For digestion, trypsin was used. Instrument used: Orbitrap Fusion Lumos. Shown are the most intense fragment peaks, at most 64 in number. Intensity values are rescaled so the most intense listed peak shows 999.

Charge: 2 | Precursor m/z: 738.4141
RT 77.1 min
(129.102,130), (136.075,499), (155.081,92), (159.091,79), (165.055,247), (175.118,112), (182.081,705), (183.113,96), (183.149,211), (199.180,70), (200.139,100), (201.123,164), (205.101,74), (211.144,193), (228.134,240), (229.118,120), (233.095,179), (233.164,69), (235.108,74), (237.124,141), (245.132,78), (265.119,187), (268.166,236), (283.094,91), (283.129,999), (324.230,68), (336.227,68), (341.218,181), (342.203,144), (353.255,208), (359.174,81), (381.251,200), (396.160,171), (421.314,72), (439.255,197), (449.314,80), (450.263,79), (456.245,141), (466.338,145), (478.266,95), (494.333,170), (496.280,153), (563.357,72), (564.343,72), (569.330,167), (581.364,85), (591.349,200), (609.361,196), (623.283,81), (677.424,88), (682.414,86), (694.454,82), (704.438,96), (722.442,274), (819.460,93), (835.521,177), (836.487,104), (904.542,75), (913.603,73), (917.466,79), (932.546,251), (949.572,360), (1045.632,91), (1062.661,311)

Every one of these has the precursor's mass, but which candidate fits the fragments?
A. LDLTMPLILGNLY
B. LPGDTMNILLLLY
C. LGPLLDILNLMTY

C fits best.

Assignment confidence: confident
Fragment assignments: 182.081 is y1 | 283.129 is y2 | 268.166 is b3 | 381.251 is b4 | 494.333 is b5 | 609.361 is b6 | 722.442 is b7 | 835.521 is b8 | 949.572 is b9 | 1062.661 is b10 | 265.119 is y2-H2O | 396.160 is y3-H2O | 623.283 is y5-H2O | 591.349 is b6-H2O | 704.438 is b7-H2O | 932.546 is b9-NH3 | 1045.632 is b10-NH3 | 353.255 is a4 | 466.338 is a5 | 581.364 is a6 | 694.454 is a7 | 155.081 is internal GP | 183.149 is internal PL-CO | 200.139 is internal LN-CO | 201.123 is internal LD-CO | 205.101 is internal MT-CO | 211.144 is internal PL | 228.134 is internal LN | 229.118 is internal LD | 233.095 is internal MT | 245.132 is internal LM | 324.230 is internal PLL | 341.218 is internal ILN | 342.203 is internal LLD | 359.174 is internal NLM | 439.255 is internal PLLD | 456.245 is internal DILN | 136.075 is immonium Y